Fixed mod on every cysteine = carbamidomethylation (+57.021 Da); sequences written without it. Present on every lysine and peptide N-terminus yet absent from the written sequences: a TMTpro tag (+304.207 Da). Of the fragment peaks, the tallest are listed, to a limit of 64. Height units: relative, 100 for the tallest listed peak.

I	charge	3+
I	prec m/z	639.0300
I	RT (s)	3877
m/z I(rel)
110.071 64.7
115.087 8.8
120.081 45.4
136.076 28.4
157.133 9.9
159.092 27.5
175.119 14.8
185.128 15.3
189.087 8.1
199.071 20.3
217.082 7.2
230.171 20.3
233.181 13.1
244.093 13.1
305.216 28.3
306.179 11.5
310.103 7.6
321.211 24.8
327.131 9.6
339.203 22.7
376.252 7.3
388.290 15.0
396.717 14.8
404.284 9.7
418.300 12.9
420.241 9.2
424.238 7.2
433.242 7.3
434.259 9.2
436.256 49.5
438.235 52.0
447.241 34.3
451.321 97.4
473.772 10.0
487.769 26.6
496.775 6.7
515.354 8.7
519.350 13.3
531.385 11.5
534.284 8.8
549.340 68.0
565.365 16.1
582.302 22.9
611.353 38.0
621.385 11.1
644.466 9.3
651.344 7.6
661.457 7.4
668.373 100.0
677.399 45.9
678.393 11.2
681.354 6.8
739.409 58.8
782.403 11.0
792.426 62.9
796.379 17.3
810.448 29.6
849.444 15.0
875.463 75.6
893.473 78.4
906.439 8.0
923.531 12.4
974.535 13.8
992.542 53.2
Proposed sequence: MLQDTVLAAGCK
Conf.: near certain
Modifications: only the fixed ones | Precursor mass error: +6.1 ppm | Matched intensity: 57% | Bond coverage: 11 of 11 | Residues the ladder does not order: none
Interpreted peaks: int LA-CO (157.133); int LA (185.128); int DT-CO (189.087); int DT-H2O (199.071); int DT (217.082); int QD (244.093); cleaved tag (305.216); y2++ (306.179); b1 (436.256); y1 (451.321); b2 (549.340); y2 (611.353); y3-NH3 (651.344); y3 (668.373); b3 (677.399); y4 (739.409); b4 (792.426); y5 (810.448); b5-H2O (875.463); b5 (893.473); y6 (923.531); b6-H2O (974.535); b6 (992.542)

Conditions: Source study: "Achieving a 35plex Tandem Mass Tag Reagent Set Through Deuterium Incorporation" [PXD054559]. Sample: Homo sapiens. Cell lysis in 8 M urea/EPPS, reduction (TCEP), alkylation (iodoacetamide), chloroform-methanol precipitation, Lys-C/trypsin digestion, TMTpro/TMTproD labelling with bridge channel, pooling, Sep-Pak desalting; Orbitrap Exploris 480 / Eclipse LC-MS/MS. The sample: material: cells. Protein digestion was performed with trypsin. Ion dissociation was performed by HCD.